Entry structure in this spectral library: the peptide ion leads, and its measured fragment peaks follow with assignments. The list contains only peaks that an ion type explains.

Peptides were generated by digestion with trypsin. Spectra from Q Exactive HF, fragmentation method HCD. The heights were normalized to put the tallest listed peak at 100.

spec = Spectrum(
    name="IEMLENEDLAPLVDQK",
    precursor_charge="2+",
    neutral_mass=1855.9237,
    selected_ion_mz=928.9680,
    mass_to_charge=[129.102, 130.086, 147.113, 215.139, 243.134, 258.144, 275.172, 300.156, 340.151, 358.162, 374.175, 390.199, 425.242, 429.198, 489.269, 699.407, 770.444, 883.534, 998.553, 1127.597, 1241.636, 1370.683],
    abundance=[21, 11, 24, 33, 100, 11, 16, 12, 33, 57, 34, 21, 19, 14, 13, 78, 24, 10, 15, 8, 14, 10],
    ann=["y1-H2O", "y1-NH3", "y1", "a2", "b2", "y2-NH3", "y2", "internal-DLA", "internal-EDL-H2O", "internal-EDL", "b3", "y3", "internal-PLVD", "internal-EDLA", "y4", "y6", "y7", "y8", "y9", "y10", "y11", "y12"]
)
Reliability: 0.99

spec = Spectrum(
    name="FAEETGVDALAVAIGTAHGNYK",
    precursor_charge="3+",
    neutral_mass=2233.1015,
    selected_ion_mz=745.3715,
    mass_to_charge=[120.081, 129.102, 130.086, 136.076, 143.118, 147.113, 157.134, 159.077, 171.113, 173.092, 185.129, 191.118, 201.087, 213.087, 219.113, 231.097, 241.082, 242.151, 259.092, 272.125, 286.140, 300.154, 330.130, 343.159, 348.156, 371.190, 373.172, 477.197, 481.242, 618.302, 689.333, 790.387, 847.407, 920.401, 960.489, 1031.525, 1130.589, 1201.639, 1314.716],
    abundance=[100, 9, 3, 7, 5, 6, 5, 3, 6, 6, 4, 45, 10, 4, 39, 4, 5, 4, 9, 4, 2, 5, 5, 4, 11, 5, 3, 3, 7, 7, 3, 4, 21, 3, 12, 17, 9, 9, 3],
    ann=["immonium F", "y1-H2O", "y1-NH3", "immonium Y", "internal-AV-CO", "y1", "internal-AL-CO", "internal-TG", "internal-AV", "internal-TA", "internal-AL", "a2", "internal-AE", "internal-ET-H2O", "b2", "internal-ET", "internal-EE-H2O", "internal-AVA", "internal-EE", "internal-GVD", "internal-VDA", "internal-DAL", "internal-AEE", "internal-GVDA", "b3", "internal-DALA", "internal-TGVD", "b4", "y4", "y5", "y6", "y7", "y8", "b9", "y9", "y10", "y11", "y12", "y13"]
)
Reliability: 0.99